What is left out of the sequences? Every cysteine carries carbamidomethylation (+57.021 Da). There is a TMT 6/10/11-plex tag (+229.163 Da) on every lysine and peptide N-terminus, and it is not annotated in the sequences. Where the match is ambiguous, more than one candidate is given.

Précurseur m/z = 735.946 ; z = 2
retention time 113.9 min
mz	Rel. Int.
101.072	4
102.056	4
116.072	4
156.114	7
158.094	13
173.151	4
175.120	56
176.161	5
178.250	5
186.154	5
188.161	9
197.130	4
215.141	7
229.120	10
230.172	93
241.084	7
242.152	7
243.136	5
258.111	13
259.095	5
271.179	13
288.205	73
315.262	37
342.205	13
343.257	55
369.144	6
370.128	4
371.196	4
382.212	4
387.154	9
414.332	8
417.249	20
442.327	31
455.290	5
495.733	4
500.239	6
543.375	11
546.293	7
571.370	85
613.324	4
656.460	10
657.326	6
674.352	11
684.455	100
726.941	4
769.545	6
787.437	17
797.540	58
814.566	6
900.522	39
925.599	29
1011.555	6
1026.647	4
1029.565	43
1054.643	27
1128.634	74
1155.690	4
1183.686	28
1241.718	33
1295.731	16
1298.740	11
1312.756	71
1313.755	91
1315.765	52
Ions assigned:
- y1, 175.120
- y2, 288.205
- y3, 417.249
- y4, 546.293
- y5, 674.352
- y6, 787.437
- y7, 900.522
- y8, 1029.565
- y9, 1128.634
- b1, 343.257
- b2, 442.327
- b3, 571.370
- b4, 684.455
- b5, 797.540
- b6, 925.599
- b7, 1054.643
- b8, 1183.686
- y1-NH3, 158.094
- y2-NH3, 271.179
- y5-NH3, 657.326
- y8-H2O, 1011.555
- a1, 315.262
- a2, 414.332
- a3, 543.375
- a4, 656.460
- a5, 769.545
- a7, 1026.647
- a8, 1155.690
- precursor-H2O 2+, 726.941
- int. EL-CO, 215.141
- int. VE, 229.120
- int. EE-H2O, 241.084
- int. IQ, 242.152
- int. EL, 243.136
- int. QE, 258.111
- int. EE, 259.095
- int. VEL, 342.205
- int. QEE-H2O, 369.144
- int. IQE, 371.196
- int. QEE, 387.154
- int. VELI, 455.290
- int. IQEE, 500.239
- immonium Q, 101.072
- immonium E, 102.056
- intact tag, 230.172
Potential peptides:
1) LVELIQEEIR	very strong, 99%
Modifications: only the fixed ones
Elemental formula: C63[13C]4H116N15[15N]O20
Share of listed intensity explained: 76%
Source protein: DegV family protein (Dhaf_2746, B8FWG0)
Residues: 214-223
Species: Desulfitobacterium hafniense
Order not fixed by the main ion series: none

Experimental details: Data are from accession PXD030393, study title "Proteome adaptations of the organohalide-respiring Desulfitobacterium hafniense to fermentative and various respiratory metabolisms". Taxon: Desulfitobacterium hafniense DCB-2. Conditions of this sample: strain: DCB-2; material: cells; extract: OFF-Gel peptide fraction; fraction: 01. Protease for the digest: trypsin. Which instrument and fragmentation? Orbitrap Fusion Lumos and HCD.